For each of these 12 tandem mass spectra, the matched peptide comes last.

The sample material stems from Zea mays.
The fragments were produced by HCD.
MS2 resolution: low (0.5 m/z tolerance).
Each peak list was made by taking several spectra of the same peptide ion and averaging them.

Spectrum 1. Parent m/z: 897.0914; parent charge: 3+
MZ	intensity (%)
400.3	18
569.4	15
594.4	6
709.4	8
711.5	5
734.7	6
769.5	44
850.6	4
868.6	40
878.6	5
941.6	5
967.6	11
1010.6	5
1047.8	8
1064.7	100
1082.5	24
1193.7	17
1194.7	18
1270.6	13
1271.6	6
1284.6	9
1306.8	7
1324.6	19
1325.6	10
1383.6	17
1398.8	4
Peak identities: 400.3 [y3], 769.5 [y7], 850.6 [y8-H2O], 868.6 [y8], 967.6 [y9], 1010.6 [b9], 1064.7 [y10], 1193.7 [y11], 1270.6 [b11], 1271.6 [b11 isotope], 1306.8 [y12], 1383.6 [b12]
Peptide: MAVPEDDHDMELLEPVVSNPAPQR (fairly confident)
PTMs: none
Monoisotopic mass: 2688.2524 Da
Order taken from the database: M1-D9, M10-E11, S18-A21, P22-R24

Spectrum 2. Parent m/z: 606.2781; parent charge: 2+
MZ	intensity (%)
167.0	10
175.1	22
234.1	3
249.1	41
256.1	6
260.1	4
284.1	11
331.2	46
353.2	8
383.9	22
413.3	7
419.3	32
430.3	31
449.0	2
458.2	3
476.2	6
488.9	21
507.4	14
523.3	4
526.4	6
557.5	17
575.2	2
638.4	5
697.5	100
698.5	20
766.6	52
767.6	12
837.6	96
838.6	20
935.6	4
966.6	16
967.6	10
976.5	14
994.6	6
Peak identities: 175.1 [y1], 249.1 [a2], 256.1 [y2-H2O], 260.1 [b2-NH3], 331.2 [y3], 383.9 [y8-H3PO4^2], 413.3 [y4-NH3], 419.3 [y9-H3PO4^2], 430.3 [y4], 557.5 [prec-H3PO4^2], 697.5 [y7], 698.5 [y7 isotope], 766.6 [y8-H3PO4], 767.6 [y8-H3PO4 isotope], 837.6 [y9-H3PO4], 838.6 [y9-H3PO4 isotope], 935.6 [y9], 966.6 [y10-H3PO4], 967.6 [y10-H3PO4 isotope]
Peptide: M(+15.99)EAS(+79.97)PVAVGVR (confident)
PTMs: oxidation on M1 and phosphorylation on S4
Monoisotopic mass: 1210.5417 Da
Order taken from the database: M1-E2, A3-S4, P5-A7, G9-V10

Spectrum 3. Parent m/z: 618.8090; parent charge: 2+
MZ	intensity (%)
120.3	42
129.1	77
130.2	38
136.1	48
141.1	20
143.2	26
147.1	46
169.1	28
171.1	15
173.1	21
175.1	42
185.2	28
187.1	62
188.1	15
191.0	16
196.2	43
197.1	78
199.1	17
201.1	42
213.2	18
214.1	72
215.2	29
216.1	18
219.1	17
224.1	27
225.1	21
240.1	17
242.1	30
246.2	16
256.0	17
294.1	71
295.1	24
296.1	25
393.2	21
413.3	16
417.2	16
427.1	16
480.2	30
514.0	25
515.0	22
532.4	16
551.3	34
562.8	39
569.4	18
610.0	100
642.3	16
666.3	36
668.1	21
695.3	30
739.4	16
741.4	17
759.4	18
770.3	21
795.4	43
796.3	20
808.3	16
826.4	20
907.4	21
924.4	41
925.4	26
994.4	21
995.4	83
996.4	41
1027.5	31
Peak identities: 129.1 [y1-H2O], 147.1 [y1], 214.1 [a2], 224.1 [b2-H2O], 242.1 [b2], 294.1 [y2], 296.1 [b3-NH3], 393.2 [y3], 480.2 [y4], 551.3 [y5], 610.0 [prec-H2O^2], 666.3 [y6], 739.4 [b7-H2O], 795.4 [y7], 796.3 [y7 isotope], 826.4 [b8-H2O], 907.4 [y8-NH3], 924.4 [y8], 995.4 [y9], 996.4 [y9 isotope]
Peptide: QLAEEDASVFK (confident)
PTMs: none
Monoisotopic mass: 1235.6034 Da
Order taken from the database: Q1-L2

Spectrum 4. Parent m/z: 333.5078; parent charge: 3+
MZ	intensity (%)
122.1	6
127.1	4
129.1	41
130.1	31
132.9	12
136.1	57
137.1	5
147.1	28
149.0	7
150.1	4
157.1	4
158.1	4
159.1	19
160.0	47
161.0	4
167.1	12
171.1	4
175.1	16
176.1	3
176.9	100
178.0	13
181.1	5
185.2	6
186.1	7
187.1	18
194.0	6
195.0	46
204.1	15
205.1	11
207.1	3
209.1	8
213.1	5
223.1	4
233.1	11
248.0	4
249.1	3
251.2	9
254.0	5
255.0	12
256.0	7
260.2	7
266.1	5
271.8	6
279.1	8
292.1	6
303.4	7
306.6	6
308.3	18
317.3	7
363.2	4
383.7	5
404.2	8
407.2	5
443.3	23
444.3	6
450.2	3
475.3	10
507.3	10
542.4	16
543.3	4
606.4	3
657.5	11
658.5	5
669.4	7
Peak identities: 129.1 [y1-H2O], 147.1 [y1], 159.1 [y3^2], 187.1 [y2-NH3], 204.1 [y2], 233.1 [b2], 317.3 [y3], 383.7 [y8^2], 404.2 [y4], 475.3 [y5], 669.4 [y7]
Peptide: MTPGHASLGK (confident)
PTMs: none
Monoisotopic mass: 997.5015 Da
Order taken from the database: M1-T2, G4-H5

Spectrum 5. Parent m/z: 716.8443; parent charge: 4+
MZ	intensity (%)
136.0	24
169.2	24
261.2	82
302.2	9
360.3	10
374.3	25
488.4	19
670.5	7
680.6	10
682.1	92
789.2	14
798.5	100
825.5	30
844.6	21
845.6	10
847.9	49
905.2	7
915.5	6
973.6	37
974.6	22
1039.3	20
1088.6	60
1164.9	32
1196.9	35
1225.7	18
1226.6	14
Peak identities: 261.2 [b2], 374.3 [b3], 488.4 [y4], 682.1 [y11^2], 789.2 [y13^2], 798.5 [y20^3], 844.6 [y7], 845.6 [y7 isotope], 973.6 [y8], 974.6 [y8 isotope], 1039.3 [y17^2], 1088.6 [y9], 1196.9 [y20^2], 1225.7 [y10], 1226.6 [y10 isotope]
Peptide: LM(+15.99)IVSDLDHTM(+15.99)VDHHDEENLSLLR (fairly confident)
PTMs: oxidation on M2 and oxidation on M11
Monoisotopic mass: 2863.3480 Da
Protein's organism: Zea mays
Order taken from the database: L1-M2, S5-L7, D8-M11, V12-D13, E18-L20, S21-R24

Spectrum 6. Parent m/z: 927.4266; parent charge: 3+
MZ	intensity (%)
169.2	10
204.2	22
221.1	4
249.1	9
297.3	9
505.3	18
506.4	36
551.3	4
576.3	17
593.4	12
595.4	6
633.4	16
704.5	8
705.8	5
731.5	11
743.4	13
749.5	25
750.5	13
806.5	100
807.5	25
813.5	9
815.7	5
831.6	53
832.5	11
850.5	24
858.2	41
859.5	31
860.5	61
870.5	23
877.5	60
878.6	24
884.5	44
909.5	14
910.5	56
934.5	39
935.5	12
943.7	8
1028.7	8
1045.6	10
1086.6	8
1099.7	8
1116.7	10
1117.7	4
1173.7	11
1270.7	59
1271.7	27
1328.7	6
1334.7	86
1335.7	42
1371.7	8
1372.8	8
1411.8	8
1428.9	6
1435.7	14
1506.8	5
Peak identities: 249.1 [b2-NH3], 297.3 [b6^2], 505.3 [b5-NH3 or y4-H2O], 576.3 [b6-NH3], 593.4 [b6], 633.4 [b7-NH3], 731.5 [b8-H2O], 749.5 [b8], 750.5 [b8 isotope], 806.5 [y7], 807.5 [y7 isotope], 850.5 [b19-H2O^2], 859.5 [b19^2 or b9-H2O], 860.5 [b9-NH3 or y8-NH3], 877.5 [b9 or y8], 934.5 [y9], 935.5 [y9 isotope], 943.7 [b21-H2O^2 or y20-H2O^2], 1028.7 [b11-NH3], 1045.6 [b11], 1099.7 [b12-NH3], 1116.7 [b12], 1117.7 [b12 isotope], 1173.7 [b13], 1328.7 [b15-NH3], 1334.7 [y13], 1335.7 [y13 isotope], 1428.9 [b16-H2O], 1435.7 [y14], 1506.8 [y15]
Peptide: QHGAQAGVQPAAGTATPSSEGAPGENM(+15.99)SR (fairly confident)
PTMs: oxidation on M27
Monoisotopic mass: 2779.2580 Da
Order taken from the database: Q1-A6, G7-V8, Q9-A11, P17-E20, G21-A22, P23-R29

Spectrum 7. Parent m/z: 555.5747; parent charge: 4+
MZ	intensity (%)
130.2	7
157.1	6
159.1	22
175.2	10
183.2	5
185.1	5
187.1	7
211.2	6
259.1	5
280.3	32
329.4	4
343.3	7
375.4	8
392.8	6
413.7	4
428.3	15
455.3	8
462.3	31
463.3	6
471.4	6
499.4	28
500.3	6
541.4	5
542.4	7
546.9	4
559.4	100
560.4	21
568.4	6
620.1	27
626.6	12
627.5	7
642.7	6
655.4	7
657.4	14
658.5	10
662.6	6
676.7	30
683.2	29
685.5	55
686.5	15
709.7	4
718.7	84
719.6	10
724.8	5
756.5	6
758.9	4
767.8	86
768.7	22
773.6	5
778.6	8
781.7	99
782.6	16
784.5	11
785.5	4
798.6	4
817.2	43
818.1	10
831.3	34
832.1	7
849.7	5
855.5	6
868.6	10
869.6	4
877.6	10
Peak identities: 159.1 [immonium W], 175.2 [y1], 211.2 [b2-NH3], 280.3 [y5^2], 343.3 [b6^2], 375.4 [y3], 392.8 [b7^2], 428.3 [b4], 462.3 [y4], 463.3 [y4 isotope], 471.4 [a5], 499.4 [b5], 500.3 [b5 isotope], 541.4 [y5-H2O], 559.4 [y5], 560.4 [y5 isotope], 620.1 [b11^2], 626.6 [y11^2], 657.4 [a6], 658.5 [y6], 676.7 [b12^2], 683.2 [y12^2], 685.5 [b6], 686.5 [b6 isotope], 718.7 [y13^2], 756.5 [a7], 767.8 [y14^2], 781.7 [b14^2], 784.5 [b7], 785.5 [b7 isotope], 831.3 [b15^2], 855.5 [b8], 868.6 [y8], 869.6 [y8 isotope]
Peptide: RAAEAWVALNRLPLVPSVTR (confident)
PTMs: none
Monoisotopic mass: 2218.2699 Da
Order taken from the database: R1-E4, N10-R11, P13-L14, V18-T19

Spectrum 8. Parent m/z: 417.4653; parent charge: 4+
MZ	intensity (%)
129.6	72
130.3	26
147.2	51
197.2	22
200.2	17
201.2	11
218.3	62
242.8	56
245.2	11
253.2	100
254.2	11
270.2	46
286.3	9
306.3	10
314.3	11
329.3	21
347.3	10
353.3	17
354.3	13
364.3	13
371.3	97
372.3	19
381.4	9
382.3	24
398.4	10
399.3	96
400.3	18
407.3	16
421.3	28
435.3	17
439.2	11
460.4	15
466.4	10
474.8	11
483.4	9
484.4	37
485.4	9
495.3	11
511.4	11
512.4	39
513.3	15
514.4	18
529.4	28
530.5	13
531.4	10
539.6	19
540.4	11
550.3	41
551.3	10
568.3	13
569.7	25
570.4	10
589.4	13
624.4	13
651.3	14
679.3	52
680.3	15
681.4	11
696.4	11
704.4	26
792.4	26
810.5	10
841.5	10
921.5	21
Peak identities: 147.2 [y1], 200.2 [y2-H2O or b3^2], 218.3 [y2], 253.2 [b2-NH3], 270.2 [b2], 329.3 [y3-H2O], 347.3 [y3], 371.3 [a3], 382.3 [b3-NH3], 399.3 [b3], 400.3 [b3 isotope], 421.3 [y7^2], 460.4 [y4], 484.4 [a4 or b12^3], 495.3 [b4-NH3], 512.4 [b4], 513.3 [b4 isotope], 514.4 [y9^2], 589.4 [y5], 704.4 [y6], 841.5 [y7]
Peptide: LREIQGEHDELEAK (confident)
PTMs: none
Monoisotopic mass: 1665.8322 Da
Order taken from the database: L1-R2, G6-E7

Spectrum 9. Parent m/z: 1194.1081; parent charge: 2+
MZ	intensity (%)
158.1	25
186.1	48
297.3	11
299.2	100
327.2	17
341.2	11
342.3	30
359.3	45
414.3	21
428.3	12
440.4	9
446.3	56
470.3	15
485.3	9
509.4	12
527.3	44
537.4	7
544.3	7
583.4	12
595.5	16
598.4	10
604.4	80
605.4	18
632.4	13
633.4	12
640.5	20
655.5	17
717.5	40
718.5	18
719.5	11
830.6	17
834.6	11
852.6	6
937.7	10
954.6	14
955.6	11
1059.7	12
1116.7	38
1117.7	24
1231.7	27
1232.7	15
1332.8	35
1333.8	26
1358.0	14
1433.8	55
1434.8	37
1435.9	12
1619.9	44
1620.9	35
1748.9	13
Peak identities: 158.1 [a2], 186.1 [b2], 299.2 [b3], 341.2 [y3-H2O], 342.3 [y3-NH3], 359.3 [y3], 428.3 [y4-H2O], 446.3 [y4], 509.4 [b5-H2O], 527.3 [b5], 604.4 [y6], 605.4 [y6 isotope], 640.5 [b6], 717.5 [y7], 718.5 [y7 isotope], 830.6 [y8], 937.7 [b8-NH3], 954.6 [b8], 1059.7 [y10], 1116.7 [y11], 1117.7 [y11 isotope], 1231.7 [y12], 1232.7 [y12 isotope], 1332.8 [y13], 1333.8 [y13 isotope], 1433.8 [y14], 1434.8 [y14 isotope], 1619.9 [y15], 1620.9 [y15 isotope]
Peptide: NAILDLQWTTDGTQIISASPDK (confident)
PTMs: none
Monoisotopic mass: 2386.2016 Da
Order taken from the database: N1-A2, L4-D5, T13-Q14, S17-A18, P20-K22

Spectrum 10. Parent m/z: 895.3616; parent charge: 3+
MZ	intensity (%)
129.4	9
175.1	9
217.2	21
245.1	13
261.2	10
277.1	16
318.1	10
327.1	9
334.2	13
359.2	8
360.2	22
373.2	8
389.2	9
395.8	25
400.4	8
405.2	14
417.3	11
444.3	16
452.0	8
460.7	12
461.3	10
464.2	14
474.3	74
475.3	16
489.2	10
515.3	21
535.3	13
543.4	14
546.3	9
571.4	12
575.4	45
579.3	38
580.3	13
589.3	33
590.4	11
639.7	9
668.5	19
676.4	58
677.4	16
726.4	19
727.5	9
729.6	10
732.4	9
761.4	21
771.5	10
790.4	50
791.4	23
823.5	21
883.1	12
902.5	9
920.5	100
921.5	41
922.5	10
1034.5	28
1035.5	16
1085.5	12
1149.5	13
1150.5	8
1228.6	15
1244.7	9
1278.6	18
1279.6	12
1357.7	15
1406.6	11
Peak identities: 175.1 [y1], 327.1 [b2], 360.2 [y4], 395.8 [b6^2], 417.3 [y5], 444.3 [b7^2], 464.2 [b3], 474.3 [y6], 475.3 [y6 isotope], 571.4 [y7-H2O], 575.4 [b9^2], 579.3 [b4], 580.3 [b4 isotope], 589.3 [y7], 590.4 [y7 isotope], 639.7 [y13^2 or b10^2], 668.5 [b11^2], 676.4 [y8], 677.4 [y8 isotope], 761.4 [b13^2], 790.4 [b6], 791.4 [b6 isotope], 823.5 [y9], 883.1 [b15^2], 902.5 [y10-H2O], 920.5 [y10], 921.5 [y10 isotope], 1034.5 [b8 or y11], 1149.5 [b9], 1150.5 [b9 isotope], 1278.6 [b10 or y13], 1406.6 [b12 or y15]
Peptide: (+42.01)-M(+15.99)HHDPNPFDEGADENPFSN(+0.98)GGGGAR (confident)
PTMs: acetylation on the N-terminus, oxidation on M1 and deamidation on N19
Monoisotopic mass: 2683.0630 Da
Order taken from the database: M1-H2, P5-N6, F8-D9, E10-G11, A12-D13, E14-N15, G22-A24

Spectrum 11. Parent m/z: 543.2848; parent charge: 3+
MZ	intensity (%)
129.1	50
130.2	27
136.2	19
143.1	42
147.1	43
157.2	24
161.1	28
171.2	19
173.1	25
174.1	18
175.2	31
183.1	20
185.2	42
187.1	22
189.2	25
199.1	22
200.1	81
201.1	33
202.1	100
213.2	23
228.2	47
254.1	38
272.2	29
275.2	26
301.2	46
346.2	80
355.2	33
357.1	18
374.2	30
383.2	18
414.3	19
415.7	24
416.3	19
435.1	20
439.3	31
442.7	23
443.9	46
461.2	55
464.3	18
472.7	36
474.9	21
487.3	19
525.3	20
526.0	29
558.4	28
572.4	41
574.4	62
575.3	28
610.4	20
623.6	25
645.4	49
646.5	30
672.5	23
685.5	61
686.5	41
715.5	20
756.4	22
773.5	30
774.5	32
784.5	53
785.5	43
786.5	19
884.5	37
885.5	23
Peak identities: 157.2 [y1-H2O], 175.2 [y1], 200.1 [a2], 228.2 [b2], 272.2 [y2-NH3], 346.2 [y3], 357.1 [b3], 414.3 [b4], 461.2 [y4], 574.4 [y5], 575.3 [y5 isotope], 610.4 [b6-H2O], 645.4 [y6], 773.5 [y7]
Peptide: NLEGLTVQQALDGNR (confident)
PTMs: none
Monoisotopic mass: 1626.8325 Da
Order taken from the database: N1-L2, L5-Q8, G13-N14

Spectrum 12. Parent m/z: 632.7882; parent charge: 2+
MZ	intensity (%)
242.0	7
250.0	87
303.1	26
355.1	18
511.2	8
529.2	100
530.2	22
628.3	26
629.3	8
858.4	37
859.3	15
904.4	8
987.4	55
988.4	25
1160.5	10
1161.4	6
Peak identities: 250.0 [a2], 303.1 [y3], 511.2 [y5-H2O], 529.2 [y5], 530.2 [y5 isotope], 628.3 [y6], 629.3 [y6 isotope], 858.4 [y8], 859.3 [y8 isotope], 987.4 [y9], 988.4 [y9 isotope]
Peptide: NYEDDVPEGVK (confident)
PTMs: none
Monoisotopic mass: 1263.5619 Da
Order taken from the database: N1-Y2, P7-E8, G9-K11